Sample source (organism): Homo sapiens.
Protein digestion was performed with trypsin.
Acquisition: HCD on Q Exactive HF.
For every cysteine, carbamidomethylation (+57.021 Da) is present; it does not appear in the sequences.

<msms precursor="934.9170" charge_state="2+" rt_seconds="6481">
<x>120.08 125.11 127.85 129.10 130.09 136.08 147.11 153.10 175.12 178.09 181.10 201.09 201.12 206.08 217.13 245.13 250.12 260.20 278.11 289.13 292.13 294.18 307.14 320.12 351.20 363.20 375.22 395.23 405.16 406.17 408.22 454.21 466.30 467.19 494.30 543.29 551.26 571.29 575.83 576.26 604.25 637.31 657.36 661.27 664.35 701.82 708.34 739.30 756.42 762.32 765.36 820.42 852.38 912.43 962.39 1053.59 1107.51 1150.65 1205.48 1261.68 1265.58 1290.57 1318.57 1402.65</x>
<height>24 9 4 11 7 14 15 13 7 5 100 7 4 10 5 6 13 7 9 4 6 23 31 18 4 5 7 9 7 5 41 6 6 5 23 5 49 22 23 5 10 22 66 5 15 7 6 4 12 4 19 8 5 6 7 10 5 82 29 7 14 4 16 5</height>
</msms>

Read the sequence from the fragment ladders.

The 2+ precursor at m/z 934.9170 corresponds to a neutral mass of 1867.819 Da.

y series (read from the C-terminus; start 19.018, water plus a proton):
y1 147.11: +128.09 = K
y2 307.14: +160.03 = C(+57.02)
y3 454.21: +147.07 = F
y4 551.26: +97.05 = P
y5 664.35: +113.09 = L/I
y? 1107.51: +443.16 = an open gap
y? 1265.58: +158.07 = a gap consistent with A + S, or G + T
y? 1402.65: +137.07 = H
Step from the last y ion to MH+: 466.18 = an open gap

b-ion ladder, read starting at the N-terminus, from a single proton (1.007):
b1 206.08: +205.07 = Y with the terminal +42.01
b2 320.12: +114.04 = N
b3 467.19: +147.07 = F
b4 604.25: +137.06 = H
b5 661.27: +57.02 = G
b6 762.32: +101.05 = T
b8 962.39: +200.07 = a gap consistent with A + E
b10 1205.48: +243.09 = a gap consistent with D + Q, or E + N, or G + W
b11 1318.57: +113.09 = L/I

From these steps alone: [+42.0106]-YNFHGT<gap 200.07><gap 243.09>LPFCK. Mass does not tell L from I, so L stands for either.

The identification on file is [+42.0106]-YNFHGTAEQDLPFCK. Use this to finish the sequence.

- AE: calculated 200.080, observed 200.07
- QD: calculated 243.086, observed 243.09
Its calculated mass is 1867.820 Da, and the precursor gives 1867.819.

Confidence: 85%
Fragment ions: 147.11 -> y1 | 307.14 -> y2 | 454.21 -> y3 | 551.26 -> y4 | 664.35 -> y5 | 1107.51 -> y9 | 1265.58 -> y11 | 1402.65 -> y12 | 701.82 -> y12 2+ | 206.08 -> b1 | 320.12 -> b2 | 467.19 -> b3 | 604.25 -> b4 | 661.27 -> b5 | 762.32 -> b6 | 962.39 -> b8 | 1205.48 -> b10 | 1318.57 -> b11 | 129.10 -> y1-H2O | 130.09 -> y1-NH3 | 289.13 -> y2-H2O | 178.09 -> a1 | 292.13 -> a2 | 576.26 -> a4 | 1290.57 -> a11 | 405.16 -> PFC internal | 120.08 -> immonium F | 136.08 -> immonium Y